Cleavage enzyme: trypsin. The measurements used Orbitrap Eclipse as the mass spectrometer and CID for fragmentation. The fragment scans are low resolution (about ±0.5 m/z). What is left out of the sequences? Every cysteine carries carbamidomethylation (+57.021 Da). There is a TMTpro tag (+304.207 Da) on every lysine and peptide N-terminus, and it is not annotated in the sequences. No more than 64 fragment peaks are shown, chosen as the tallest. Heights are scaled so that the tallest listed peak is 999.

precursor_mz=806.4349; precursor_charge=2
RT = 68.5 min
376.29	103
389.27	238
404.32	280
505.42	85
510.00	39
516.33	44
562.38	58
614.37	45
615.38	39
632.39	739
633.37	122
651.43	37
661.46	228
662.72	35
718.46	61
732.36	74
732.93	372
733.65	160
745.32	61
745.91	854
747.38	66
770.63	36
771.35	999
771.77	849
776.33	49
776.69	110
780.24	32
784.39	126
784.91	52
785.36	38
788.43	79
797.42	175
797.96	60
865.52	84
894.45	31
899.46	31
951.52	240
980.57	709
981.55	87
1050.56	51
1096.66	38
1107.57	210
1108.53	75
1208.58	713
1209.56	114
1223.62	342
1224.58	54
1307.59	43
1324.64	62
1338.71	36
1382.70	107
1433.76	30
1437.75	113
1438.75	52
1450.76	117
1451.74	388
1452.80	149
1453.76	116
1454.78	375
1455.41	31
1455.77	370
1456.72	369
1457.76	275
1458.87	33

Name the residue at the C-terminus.
Arginine, symbol R.

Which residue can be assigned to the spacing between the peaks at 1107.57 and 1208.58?
A residue mass of 101.05, that of threonine (T), matches the observed gap of 101.01.

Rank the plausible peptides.
  VTGVGFDQDTLR: almost certain

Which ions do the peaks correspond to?
389.27 is y3, 632.39 is y5, 747.38 is y6, 894.45 is y7, 951.52 is y8, 1050.56 is y9, 1107.57 is y10, 1208.58 is y11, 404.32 is b1, 505.42 is b2, 562.38 is b3, 661.46 is b4, 718.46 is b5, 865.52 is b6, 980.57 is b7, 1223.62 is b9, 1324.64 is b10, 1437.75 is b11, 614.37 is y5-H2O, 1307.59 is b10-NH3, 376.29 is a1, 797.42 is precursor-H2O++, 633.37 is y5 isotope, 981.55 is b7 isotope, 1209.56 is y11 isotope, 1224.58 is b9 isotope, 1438.75 is b11 isotope

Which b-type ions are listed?
b1, b2, b3, b4, b5, b6, b7, b9, b10 and b11.

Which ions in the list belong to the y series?
y3, y5, y6, y7, y8, y9, y10 and y11.

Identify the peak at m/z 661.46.
It is b4 at m/z 661.46: the first 4 residues (VTGV), charge 1+.